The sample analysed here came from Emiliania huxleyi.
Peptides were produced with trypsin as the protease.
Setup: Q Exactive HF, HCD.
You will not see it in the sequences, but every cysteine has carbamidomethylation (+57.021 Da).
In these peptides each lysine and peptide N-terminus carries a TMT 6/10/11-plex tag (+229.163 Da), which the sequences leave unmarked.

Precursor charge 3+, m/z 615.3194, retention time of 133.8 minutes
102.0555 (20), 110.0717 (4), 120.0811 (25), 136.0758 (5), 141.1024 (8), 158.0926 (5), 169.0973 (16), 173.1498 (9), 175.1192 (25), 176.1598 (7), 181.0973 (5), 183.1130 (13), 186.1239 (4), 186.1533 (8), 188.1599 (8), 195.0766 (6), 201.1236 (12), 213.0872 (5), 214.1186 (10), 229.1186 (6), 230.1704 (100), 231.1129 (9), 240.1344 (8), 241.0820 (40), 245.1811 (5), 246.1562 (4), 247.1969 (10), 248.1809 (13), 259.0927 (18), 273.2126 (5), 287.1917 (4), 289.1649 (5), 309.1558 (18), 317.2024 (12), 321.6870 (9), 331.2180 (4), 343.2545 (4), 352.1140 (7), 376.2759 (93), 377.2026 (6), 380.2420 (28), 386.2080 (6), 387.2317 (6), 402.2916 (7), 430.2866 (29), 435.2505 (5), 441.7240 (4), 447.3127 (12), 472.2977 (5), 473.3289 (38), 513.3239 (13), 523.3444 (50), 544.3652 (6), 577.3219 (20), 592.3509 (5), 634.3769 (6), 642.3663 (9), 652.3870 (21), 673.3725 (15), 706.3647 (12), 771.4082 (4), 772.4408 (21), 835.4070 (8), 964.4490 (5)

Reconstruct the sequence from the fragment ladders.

Given a precursor m/z of 615.3194 and a charge of 3+, the neutral mass equals 1842.936 Da.

y ions, from the C-terminus, starting at water plus a proton (19.018):
y1 376.2759: +357.2581 = K(+229.16)
y2 523.3444: +147.0685 = F
y3 652.3870: +129.0426 = E
Step from the last y ion to MH+: 1191.56 = a gap (residues unknown)

In the b series, reading runs from the N-terminus and begins at a proton (1.007):
b1 317.2024: +316.1951 = S with the terminal +229.16
b2 430.2866: +113.0842 = L/I
b3 577.3219: +147.0353 = M(+15.99)
b4 706.3647: +129.0428 = E
b5 835.4070: +129.0423 = E
b6 964.4490: +129.0420 = E

Between the cleavages of b 964.4490 and y 652.3870, by the precursor mass: 228.11 = a gap that fits D + L/I, or E + V (order open)

Together the steps give SLM[Oxidation]EEE[228.11]EFK, with each open stretch written as its mass. Read L as L or I.

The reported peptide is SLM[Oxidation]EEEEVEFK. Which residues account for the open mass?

Gap 228.11 -> EV (228.111)
The peptide's calculated mass is 1842.933 Da.

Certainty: 0.99
Assignments: 102.06 = immonium E; 120.08 = immonium F; 230.17 = tag ion; 317.20 = b_1; 376.28 = y_1; 402.29 = a_2; 430.29 = b_2; 513.32 = b_3-CH4SO; 523.34 = y_2; 577.32 = b_3; 634.38 = y_3-H2O; 642.37 = b_4-CH4SO; 652.39 = y_3; 706.36 = b_4; 771.41 = b_5-CH4SO; 835.41 = b_5; 964.45 = b_6